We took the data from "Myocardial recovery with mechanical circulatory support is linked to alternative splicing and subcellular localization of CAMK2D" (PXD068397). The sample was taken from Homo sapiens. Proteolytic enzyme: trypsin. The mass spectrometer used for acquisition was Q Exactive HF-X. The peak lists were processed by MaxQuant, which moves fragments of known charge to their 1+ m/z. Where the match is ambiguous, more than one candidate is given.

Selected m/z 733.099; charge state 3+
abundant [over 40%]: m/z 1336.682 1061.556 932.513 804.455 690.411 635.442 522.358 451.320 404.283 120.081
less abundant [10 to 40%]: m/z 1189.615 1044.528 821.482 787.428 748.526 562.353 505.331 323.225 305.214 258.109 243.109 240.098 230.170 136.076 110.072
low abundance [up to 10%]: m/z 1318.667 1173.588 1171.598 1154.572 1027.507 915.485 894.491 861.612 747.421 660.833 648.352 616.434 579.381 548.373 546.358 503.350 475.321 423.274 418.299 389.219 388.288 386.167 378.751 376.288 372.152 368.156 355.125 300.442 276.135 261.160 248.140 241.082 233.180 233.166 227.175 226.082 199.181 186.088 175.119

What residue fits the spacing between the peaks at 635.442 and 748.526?
That is a gap of 113.084, so it matches leucine or isoleucine (L/I) (residue mass 113.084).

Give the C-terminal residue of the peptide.
Lysine (K)

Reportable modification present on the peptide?
Yes, specifically a TMTpro tag on the N-terminus and a TMTpro tag on K14.

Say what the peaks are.
y1 (451.320) | y2 (522.358) | y3 (635.442) | y4 (748.526) | y5 (861.612) | b1 (404.283) | b2 (505.331) | b3 (562.353) | b4 (690.411) | b5 (804.455) | b6 (932.513) | b7 (1061.556) | b8 (1189.615) | b9 (1336.682) | b5-NH3 (787.428) | b6-NH3 (915.485) | b7-NH3 (1044.528) | b8-H2O (1171.598) | b9-H2O (1318.667) | a1 (376.288) | internal GQ (186.088) | internal LL-CO (199.181) | internal LL (227.175) | internal FL-CO (233.166) | internal QE-H2O (240.098) | internal QN (243.109) | internal QF-CO (248.140) | internal QE (258.109) | internal FL (261.160) | internal QF (276.135) | internal QEQ-H2O (368.156) | internal NQE (372.152) | internal QEQ (386.167) | internal QFL (389.219) | immonium F (120.081) | cleaved tag (305.214)

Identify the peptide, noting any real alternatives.
(tmtpro)-VTGQNQEQFLLLAK(tmtpro) - confident

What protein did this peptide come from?
COP9 signalosome complex subunit 7a (COPS7A, Q9UBW8), residues 7 to 20.

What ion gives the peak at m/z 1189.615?
The signal at m/z 1189.615 corresponds to b8, namely the first 8 residues (VTGQNQEQ), charge 1+.

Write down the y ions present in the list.
y1, y2, y3, y4 and y5.

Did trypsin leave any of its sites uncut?
There are none.